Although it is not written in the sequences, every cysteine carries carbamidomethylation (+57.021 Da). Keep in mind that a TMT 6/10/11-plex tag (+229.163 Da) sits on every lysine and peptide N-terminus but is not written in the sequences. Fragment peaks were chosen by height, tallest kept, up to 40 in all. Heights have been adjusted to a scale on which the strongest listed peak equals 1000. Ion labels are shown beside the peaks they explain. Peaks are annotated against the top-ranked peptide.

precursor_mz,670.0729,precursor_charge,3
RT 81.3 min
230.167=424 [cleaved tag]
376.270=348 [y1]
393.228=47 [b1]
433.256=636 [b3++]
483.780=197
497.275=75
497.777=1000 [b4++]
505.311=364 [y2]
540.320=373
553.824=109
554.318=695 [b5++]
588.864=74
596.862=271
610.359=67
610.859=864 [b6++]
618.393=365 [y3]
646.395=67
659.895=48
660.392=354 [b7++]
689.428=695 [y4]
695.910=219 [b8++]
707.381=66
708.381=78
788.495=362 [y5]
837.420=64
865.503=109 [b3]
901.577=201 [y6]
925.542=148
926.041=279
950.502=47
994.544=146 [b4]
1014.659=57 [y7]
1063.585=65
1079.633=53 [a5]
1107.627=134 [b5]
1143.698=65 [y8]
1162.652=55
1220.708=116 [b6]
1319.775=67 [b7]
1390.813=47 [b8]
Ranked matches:
1) YKDEILVALEK - 0.99
PTMs: only the fixed ones | Mass error: -12.7 ppm | Share of listed intensity explained: 78% | Bond coverage: 9 of 10 | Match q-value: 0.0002 | From protein: Plexin-A1 (Plxna1, P70206) | Position in protein: 1860-1870 | Taxon: Mus musculus

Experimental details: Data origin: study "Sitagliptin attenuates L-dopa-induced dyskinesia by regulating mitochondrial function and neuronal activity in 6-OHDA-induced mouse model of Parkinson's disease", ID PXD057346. Species of origin: Mus musculus. Experimental condition: run type: fraction series; material: striatum; mixed conditions: vehicle + L-dopa and sitagliptin + L-dopa; fraction: fraction 09. Proteins were proteolysed with trypsin. Acquired on Orbitrap Exploris 240 with HCD.